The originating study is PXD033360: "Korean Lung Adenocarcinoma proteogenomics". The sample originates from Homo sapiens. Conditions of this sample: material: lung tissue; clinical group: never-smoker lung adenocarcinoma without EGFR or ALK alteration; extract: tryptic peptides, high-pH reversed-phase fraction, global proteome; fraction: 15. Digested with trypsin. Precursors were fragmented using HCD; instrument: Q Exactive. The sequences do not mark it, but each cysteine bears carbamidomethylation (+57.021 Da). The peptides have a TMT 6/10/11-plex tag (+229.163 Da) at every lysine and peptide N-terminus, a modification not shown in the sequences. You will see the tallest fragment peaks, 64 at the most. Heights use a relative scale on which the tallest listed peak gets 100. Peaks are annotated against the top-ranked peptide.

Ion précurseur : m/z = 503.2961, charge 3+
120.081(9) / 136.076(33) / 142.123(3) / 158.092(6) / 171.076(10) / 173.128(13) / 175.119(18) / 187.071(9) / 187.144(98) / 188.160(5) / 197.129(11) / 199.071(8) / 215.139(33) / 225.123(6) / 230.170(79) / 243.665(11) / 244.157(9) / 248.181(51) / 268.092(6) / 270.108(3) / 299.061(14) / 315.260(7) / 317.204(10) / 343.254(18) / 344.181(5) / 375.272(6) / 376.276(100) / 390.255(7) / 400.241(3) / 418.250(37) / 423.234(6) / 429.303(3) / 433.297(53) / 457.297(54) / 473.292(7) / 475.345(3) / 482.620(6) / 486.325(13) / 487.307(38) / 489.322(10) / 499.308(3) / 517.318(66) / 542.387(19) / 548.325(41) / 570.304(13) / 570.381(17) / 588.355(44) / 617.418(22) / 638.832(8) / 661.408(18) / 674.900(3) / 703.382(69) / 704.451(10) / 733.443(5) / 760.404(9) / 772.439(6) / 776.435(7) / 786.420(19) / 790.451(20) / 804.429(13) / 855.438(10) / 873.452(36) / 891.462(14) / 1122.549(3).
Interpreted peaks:
* 376.276 = y_1+
* 617.418 = y_3+
* 704.451 = y_4+
* 317.204 = b_1+
* 418.250 = b_2+
* 517.318 = b_3+
* 588.355 = b_4+
* 703.382 = b_5+
* 804.429 = b_6+
* 891.462 = b_7+
* 486.325 = y_2-H2O+
* 487.307 = y_2-NH3+
* 244.157 = y_2-NH3++
* 400.241 = b_2-H2O+
* 499.308 = b_3-H2O+
* 786.420 = b_6-H2O+
* 873.452 = b_7-H2O+
* 390.255 = a_2+
* 489.322 = a_3+
* 776.435 = a_6+
* 230.170 = tag ion
Matches: {"STVADTSIQK": "high, 99%"}
Mods: only the fixed ones
Backbone bonds with an ion: 8 of 9
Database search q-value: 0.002
From protein: Synaptotagmin-like protein 2 (SYTL2, Q9HCH5)
Taxon: Homo sapiens
Precursor neutral mass: 1506.866 Da
Order taken from the database: I8-Q9